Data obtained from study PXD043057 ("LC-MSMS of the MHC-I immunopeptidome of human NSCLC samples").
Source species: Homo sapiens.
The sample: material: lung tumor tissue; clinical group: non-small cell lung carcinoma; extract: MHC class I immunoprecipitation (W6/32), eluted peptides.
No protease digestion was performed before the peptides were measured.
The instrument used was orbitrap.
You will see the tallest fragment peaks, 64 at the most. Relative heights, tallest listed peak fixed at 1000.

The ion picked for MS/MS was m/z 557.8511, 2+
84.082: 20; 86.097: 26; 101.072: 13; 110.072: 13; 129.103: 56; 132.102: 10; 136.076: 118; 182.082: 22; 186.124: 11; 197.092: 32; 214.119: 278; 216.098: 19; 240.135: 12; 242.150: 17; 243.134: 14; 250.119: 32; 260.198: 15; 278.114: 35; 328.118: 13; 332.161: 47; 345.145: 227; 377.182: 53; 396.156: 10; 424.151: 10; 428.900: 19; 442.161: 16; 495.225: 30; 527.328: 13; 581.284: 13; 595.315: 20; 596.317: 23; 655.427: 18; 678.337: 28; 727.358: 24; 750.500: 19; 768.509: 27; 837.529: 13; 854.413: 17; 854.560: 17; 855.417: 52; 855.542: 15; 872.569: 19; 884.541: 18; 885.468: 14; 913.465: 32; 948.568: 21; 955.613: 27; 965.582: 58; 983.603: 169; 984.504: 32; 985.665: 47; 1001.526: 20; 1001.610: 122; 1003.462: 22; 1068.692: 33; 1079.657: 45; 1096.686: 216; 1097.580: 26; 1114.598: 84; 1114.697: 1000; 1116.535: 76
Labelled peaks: imm. K-NH3 = 84.082 | imm. L/I = 86.097 | imm. Q = 101.072 | y_1 = 132.102 | y_2-H2O = 242.150 | b_2 = 243.134 | b_4 = 527.328 | b_5 = 655.427 | b_6-H2O = 750.500 | b_6 = 768.509 | b_7-H2O = 837.529 | y_7-H2O = 854.560 | b_7 = 855.542 | y_7 = 872.569 | b_8-H2O = 965.582 | b_8 = 983.603 | parent = 1114.697
Peptide: ELRKKLSQL, 85%
Modified residues: none; Theoretical neutral mass: 1113.6870 Da; Bonds covered: 6 of 8; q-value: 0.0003; Source protein: RNA-binding protein 27 (RBM27, Q9P2N5); Residues: 921-929; Organism: Homo sapiens; Measured neutral mass: 1113.688 Da